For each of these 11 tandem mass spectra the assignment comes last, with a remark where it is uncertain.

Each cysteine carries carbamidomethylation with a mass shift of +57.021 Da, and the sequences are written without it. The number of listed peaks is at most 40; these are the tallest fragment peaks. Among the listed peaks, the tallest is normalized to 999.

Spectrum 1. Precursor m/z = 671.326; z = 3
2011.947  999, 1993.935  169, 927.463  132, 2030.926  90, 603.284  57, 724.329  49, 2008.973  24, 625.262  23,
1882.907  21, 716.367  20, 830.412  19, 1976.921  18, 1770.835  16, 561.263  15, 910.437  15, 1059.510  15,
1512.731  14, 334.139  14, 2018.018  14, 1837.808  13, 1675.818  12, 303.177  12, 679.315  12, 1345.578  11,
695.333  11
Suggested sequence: unidentified

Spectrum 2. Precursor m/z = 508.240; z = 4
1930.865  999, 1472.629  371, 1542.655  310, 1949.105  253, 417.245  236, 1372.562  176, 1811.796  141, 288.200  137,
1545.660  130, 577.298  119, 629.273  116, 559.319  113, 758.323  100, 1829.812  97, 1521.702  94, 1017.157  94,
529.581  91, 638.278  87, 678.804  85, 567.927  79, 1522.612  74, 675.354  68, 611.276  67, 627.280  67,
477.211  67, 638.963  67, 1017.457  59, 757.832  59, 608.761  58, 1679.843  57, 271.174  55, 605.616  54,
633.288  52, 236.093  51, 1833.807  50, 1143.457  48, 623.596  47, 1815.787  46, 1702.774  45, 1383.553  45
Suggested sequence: VTQDELKEVFEDAAEIR with a calcium ion in place of two protons (+37.947 Da) (unlocalised) [highly likely, 90%]
Peaks accounted for: y2 (288.200) | y3 (417.245) | y5 (559.319) | y10++ (608.761) | y13+++ (529.581) | y14+++ (567.927) | y15 (1829.812) | y16 (1930.865) | b11++ (678.804) | b13 (1542.655) | y2-NH3 (271.174) | y15-H2O (1811.796)

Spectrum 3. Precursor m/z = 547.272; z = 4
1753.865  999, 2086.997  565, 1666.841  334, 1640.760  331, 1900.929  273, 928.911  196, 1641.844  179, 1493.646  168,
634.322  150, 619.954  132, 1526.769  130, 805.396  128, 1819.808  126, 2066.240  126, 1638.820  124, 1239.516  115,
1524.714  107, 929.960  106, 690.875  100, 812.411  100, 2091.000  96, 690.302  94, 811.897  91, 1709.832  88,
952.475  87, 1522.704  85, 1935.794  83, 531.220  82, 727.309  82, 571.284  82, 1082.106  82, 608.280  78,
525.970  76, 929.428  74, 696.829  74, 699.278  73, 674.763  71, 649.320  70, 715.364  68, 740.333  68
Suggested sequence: VGEFSGANKEKLEATINELV + a calcium ion in place of two protons (+37.947 Da) (site open) [less likely, 25%]
Peaks accounted for: y14++ (805.396) | y15 (1666.841) | y16 (1753.865) | y17 (1900.929) | y17+++ (634.322) | y19 (2086.997)

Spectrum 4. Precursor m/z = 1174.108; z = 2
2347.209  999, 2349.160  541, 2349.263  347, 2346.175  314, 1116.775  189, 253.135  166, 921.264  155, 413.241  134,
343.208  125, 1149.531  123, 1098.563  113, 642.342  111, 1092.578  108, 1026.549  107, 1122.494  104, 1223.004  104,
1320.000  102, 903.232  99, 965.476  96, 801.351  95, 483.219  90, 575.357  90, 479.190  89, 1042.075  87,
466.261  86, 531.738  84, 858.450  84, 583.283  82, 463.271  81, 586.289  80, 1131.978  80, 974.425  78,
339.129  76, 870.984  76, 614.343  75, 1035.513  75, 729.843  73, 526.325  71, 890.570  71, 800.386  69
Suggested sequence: DIIAILGMDELSEEDKLTVSR [about even, 60%]
Peaks accounted for: y5 (575.357) | b4 (413.241) | b5 (526.325) | y3-H2O (343.208) | precursor (2347.209)

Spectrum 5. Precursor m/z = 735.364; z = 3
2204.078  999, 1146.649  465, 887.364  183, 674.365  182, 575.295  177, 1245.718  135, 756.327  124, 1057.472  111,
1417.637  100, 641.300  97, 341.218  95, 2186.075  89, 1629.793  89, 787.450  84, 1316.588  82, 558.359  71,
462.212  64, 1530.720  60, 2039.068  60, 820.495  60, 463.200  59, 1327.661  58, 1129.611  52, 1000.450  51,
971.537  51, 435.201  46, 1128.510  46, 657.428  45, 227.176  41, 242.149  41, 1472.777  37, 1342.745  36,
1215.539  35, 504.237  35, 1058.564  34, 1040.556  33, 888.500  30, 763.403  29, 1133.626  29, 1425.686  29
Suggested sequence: unidentified

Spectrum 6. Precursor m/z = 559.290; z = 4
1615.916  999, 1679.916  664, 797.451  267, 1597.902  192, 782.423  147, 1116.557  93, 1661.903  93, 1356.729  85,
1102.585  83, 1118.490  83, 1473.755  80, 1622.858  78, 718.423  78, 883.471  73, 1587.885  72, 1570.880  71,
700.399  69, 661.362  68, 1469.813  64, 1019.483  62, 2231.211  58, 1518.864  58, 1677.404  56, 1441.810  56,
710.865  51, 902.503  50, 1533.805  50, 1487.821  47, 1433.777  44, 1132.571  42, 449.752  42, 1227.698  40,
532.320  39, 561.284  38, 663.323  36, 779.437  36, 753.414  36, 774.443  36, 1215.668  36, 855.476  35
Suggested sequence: QKHSQAVEE[-18.0106]LAEQLEQTKR [less likely, 15%]; QKHSQAVE[-18.0106]ELAEQLEQTKR [less likely, 15%]; QKHS[-18.0106]QAVEELAEQLEQTKR [less likely, 10%]
The site of the modification is ambiguous.
Peaks accounted for (best match): y4 (532.320) | y5 (661.362) | y6 (774.443) | y7 (902.503) | y9 (1102.585) | y10 (1215.668) | b9 (1019.483) | b10 (1132.571) | b6-NH3 (663.323)

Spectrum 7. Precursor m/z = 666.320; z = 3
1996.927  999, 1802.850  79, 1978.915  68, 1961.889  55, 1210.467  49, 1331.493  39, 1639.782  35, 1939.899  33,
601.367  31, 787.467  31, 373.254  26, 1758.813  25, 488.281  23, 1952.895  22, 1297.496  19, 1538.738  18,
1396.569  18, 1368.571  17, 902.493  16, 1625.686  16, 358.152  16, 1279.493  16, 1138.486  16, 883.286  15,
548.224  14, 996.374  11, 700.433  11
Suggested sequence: GHYTEGAELVDSVLDVVR and a potassium ion in place of a proton (+37.956 Da), position not fixed by the fragments [highly likely, 90%]
Peaks accounted for: y3 (373.254) | y4 (488.281) | y5 (601.367) | y6 (700.433) | y7 (787.467) | y8 (902.493) | y14 (1538.738) | y15 (1639.782) | y16 (1802.850) | y17 (1939.899) | b3 (358.152) | b8 (883.286) | b9 (996.374) | b10++ (548.224) | b11 (1210.467) | b12 (1297.496) | b13 (1396.569) | b12-H2O (1279.493) | a13 (1368.571) | precursor (1996.927)

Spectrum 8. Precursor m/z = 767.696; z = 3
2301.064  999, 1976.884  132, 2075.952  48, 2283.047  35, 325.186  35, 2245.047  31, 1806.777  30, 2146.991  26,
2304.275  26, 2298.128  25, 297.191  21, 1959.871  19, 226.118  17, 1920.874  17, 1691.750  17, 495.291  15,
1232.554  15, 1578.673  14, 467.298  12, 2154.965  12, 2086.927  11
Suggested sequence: unassigned

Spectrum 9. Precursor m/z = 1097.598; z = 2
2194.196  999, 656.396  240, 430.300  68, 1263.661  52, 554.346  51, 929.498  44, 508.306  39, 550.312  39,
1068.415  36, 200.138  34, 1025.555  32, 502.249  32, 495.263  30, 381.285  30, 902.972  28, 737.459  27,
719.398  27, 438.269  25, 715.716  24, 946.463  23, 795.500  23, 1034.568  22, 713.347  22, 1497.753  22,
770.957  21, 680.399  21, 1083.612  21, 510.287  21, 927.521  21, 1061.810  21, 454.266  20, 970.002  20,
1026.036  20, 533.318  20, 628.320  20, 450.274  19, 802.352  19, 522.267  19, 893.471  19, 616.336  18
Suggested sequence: PVIVGSALCALEGRDPELGLK [about even, 60%]
Peaks accounted for: y4 (430.300) | y6 (656.396) | y8 (927.521) | y17++ (893.471) | b8 (737.459) | precursor (2194.196)

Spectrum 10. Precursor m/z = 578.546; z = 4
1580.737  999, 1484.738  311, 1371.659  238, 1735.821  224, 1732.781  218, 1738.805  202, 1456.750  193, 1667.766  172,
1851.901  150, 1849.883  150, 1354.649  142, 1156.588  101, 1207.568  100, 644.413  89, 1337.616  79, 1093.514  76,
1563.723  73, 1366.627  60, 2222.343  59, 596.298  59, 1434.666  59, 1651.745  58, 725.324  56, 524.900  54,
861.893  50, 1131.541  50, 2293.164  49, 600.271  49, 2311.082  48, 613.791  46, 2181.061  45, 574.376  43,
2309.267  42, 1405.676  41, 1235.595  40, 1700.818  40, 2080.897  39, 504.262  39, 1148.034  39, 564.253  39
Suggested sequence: unknown

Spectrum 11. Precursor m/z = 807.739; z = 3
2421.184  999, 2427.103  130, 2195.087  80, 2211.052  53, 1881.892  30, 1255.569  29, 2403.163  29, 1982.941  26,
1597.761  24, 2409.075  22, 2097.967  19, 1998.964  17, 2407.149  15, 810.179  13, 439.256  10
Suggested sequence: PLLDTGDIIIDGGNSEYRDTTR [about even, 60%]
Peaks accounted for: y11 (1255.569) | y17 (1881.892) | y18 (1982.941) | y19 (2097.967) | y20 (2211.052) | b4 (439.256) | precursor (2421.184)

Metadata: Species sampled: Homo sapiens. The study asks how hypoxia promotes glycolysis beyond HIF-1-driven transcription of glycolytic enzymes. Rate-limiting glycolytic enzymes were immunoprecipitated from Caco-2 intestinal epithelial cells kept in normoxia or hypoxia (1% O2), and their interactomes were analysed by mass spectrometry. Enzyme: trypsin. Instrument for these spectra: Q Exactive. Note that fragments of known charge are reported as if singly charged.